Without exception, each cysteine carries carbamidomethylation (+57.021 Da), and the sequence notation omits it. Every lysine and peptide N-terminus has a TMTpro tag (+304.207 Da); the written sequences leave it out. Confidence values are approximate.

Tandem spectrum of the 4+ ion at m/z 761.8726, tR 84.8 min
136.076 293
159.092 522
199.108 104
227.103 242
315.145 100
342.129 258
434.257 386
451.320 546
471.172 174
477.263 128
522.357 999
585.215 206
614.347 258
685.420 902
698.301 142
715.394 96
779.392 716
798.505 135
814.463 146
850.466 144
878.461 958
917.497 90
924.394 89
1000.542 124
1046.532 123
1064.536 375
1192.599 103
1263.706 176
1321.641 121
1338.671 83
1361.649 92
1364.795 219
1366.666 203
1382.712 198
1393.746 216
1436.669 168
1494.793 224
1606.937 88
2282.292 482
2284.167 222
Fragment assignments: 451.320 [y(1)], 522.357 [y(2)], 685.420 [y(3)], 798.505 [y(4)], 1382.712 [y(9)], 434.257 [b(1)], 779.392 [b(4)], 878.461 [b(5)], 1064.536 [b(6)], 1192.599 [b(7)], 1321.641 [b(8)], 1436.669 [b(9)], 614.347 [b(3)-H2O], 715.394 [b(4)-CH4SO], 814.463 [b(5)-CH4SO], 1000.542 [b(6)-CH4SO], 1046.532 [b(6)-H2O], 850.466 [a(5)], 199.108 [internal-PT], 227.103 [internal-PE], 315.145 [internal-WQ], 342.129 [internal-EDP], 471.172 [internal-EDPE], 585.215 [internal-PEDEN], 698.301 [internal-PEDENL], 136.076 [Imm-Y], 159.092 [Imm-W]
Assignment: EPTM[+15.9949]VWQEDPEPEDENLYAK (confidence 0.99)
Modified residues: oxidation on M4
Formula: C122[13C]14H204N26[15N]4O46S
Calculated monoisotopic mass: 3043.4618 Da
Precursor error: -0.2 ppm
Explained intensity: 79%
Neutral mass: 3043.461 Da
Stretches of unproven order: P2-M4, P10-E11, P12-N16

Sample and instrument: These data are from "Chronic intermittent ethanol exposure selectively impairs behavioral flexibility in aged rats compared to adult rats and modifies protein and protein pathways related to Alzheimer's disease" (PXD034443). The sample is from Rattus norvegicus. The peptides come from proteins digested with trypsin. Source instrument: Q Exactive HF.